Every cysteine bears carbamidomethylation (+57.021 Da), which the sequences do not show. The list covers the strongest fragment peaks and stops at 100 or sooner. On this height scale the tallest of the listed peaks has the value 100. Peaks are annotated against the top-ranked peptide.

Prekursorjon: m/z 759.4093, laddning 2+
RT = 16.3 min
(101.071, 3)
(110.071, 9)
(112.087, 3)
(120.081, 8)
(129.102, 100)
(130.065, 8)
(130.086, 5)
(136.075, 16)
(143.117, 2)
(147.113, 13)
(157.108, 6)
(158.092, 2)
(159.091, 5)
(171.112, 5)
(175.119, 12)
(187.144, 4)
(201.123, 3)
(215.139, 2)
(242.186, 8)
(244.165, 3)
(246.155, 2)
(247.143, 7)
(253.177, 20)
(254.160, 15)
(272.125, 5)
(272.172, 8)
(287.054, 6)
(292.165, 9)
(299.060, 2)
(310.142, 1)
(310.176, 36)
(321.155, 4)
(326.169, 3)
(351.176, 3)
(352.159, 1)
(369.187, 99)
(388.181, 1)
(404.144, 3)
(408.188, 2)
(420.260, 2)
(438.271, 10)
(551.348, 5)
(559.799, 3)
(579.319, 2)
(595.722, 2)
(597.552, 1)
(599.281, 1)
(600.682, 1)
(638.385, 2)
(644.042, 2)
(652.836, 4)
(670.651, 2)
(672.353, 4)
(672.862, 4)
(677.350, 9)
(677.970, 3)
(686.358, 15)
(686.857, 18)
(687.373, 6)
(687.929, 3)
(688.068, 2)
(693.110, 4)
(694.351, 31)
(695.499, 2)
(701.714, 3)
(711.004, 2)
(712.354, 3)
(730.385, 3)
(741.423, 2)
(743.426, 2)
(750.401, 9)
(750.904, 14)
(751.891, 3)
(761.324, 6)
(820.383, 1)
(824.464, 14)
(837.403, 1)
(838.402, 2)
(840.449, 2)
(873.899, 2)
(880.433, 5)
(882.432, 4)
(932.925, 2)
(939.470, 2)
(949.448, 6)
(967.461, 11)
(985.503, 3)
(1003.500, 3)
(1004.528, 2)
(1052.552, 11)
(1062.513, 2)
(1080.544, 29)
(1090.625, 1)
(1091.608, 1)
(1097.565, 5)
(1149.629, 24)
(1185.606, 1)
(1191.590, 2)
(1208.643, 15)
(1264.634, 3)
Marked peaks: 147.11: y(1); 310.18: y(2); 438.27: y(3); 638.39: y(5); 824.46: y(6); 1149.63: y(9); 254.16: b(2); 369.19: b(3); 579.32: b(5); 694.35: b(6); 880.43: b(7); 967.46: b(8); 1080.54: b(9); 1208.64: b(10); 686.36: b(11)^2; 129.10: y(1)-H2O; 130.09: y(1)-NH3; 292.17: y(2)-H2O; 420.26: y(3)-H2O; 672.35: y(11)-H2O^2; 351.18: b(3)-H2O; 352.16: b(3)-NH3; 949.45: b(8)-H2O; 677.35: b(11)-H2O^2; 939.47: a(8); 1052.55: a(9); 750.40: precursor-H2O^2; 201.12: int. SL; 242.19: int. LK; 326.17: int. DPI; 599.28: int. PIDWS; 112.09: R-NH3 immonium; 136.08: Y immonium; 159.09: W immonium; 686.86: b(11)^2+i; 750.90: precursor-H2O^2+i
Putative peptide: RPDPIDWSLKYK
How sure: 99%
Lower-ranked matches: none in contention
Modifications: none
Formula: C71H108N18O19
Precursor error: +0.2 ppm
Intensity explained: 71%
Bond coverage: 9 of 11
Protein: Glycine amidinotransferase, mitochondrial (GATM, P50440)
Protein's organism: Homo sapiens
Precursor neutral mass: 1516.804 Da

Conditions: Organism: Homo sapiens. Digested with trypsin. Tandem mass spectra were obtained by HCD.